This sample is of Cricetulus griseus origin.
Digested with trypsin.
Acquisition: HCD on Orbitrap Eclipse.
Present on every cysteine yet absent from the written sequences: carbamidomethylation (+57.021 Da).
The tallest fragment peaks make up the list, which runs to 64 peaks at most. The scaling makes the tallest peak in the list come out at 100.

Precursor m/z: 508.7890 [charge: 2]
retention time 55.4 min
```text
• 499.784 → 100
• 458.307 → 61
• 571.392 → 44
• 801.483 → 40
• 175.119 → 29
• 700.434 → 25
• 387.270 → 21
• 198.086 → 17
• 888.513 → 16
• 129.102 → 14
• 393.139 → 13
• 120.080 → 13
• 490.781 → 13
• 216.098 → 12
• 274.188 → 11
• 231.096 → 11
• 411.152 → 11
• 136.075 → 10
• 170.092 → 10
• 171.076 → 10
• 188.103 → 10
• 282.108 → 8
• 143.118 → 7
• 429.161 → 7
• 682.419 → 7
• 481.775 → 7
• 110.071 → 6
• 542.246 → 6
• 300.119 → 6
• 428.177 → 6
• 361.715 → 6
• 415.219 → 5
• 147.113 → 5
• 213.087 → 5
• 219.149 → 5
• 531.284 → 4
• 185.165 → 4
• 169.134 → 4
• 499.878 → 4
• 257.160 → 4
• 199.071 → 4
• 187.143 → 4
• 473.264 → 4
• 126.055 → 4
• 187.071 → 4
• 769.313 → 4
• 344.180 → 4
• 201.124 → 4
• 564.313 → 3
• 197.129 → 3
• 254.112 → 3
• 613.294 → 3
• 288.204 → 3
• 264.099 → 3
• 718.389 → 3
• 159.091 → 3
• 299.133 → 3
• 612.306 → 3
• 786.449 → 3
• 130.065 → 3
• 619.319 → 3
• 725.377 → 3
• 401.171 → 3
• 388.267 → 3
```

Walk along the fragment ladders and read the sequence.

The neutral mass of the precursor (m/z 508.7890, 2+) is 1015.563 Da.

The y ladder begins at 19.018 (water plus a proton) and is read from the C-terminus:
y1 175.119: +156.101 = R
y2 274.188: +99.069 = V
y3 387.270: +113.082 = L/I
y4 458.307: +71.037 = A
y5 571.392: +113.085 = L/I
y6 700.434: +129.042 = E
y7 801.483: +101.049 = T
y8 888.513: +87.030 = S
Subtracting the last y ion from MH+: 128.06 = Q

QSTELALVR matches; calculated mass 1015.566 Da. The masses do not tell L from I, so that choice is not read from the ladders.

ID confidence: 0.99
Ions assigned: 175.119 -> y1; 188.103 -> a2; 198.086 -> b2-H2O; 199.071 -> b2-NH3; 213.087 -> int TE-H2O; 216.098 -> b2; 231.096 -> int TE; 257.160 -> y2-NH3; 274.188 -> y2; 299.133 -> b3-H2O; 300.119 -> b3-NH3; 344.180 -> int TEL; 387.270 -> y3; 415.219 -> int TELA; 428.177 -> b4-H2O; 429.161 -> b4-NH3; 458.307 -> y4; 499.784 -> precursor-H2O++; 542.246 -> b5-NH3; 571.392 -> y5; 682.419 -> y6-H2O; 700.434 -> y6; 725.377 -> b7-H2O; 801.483 -> y7; 888.513 -> y8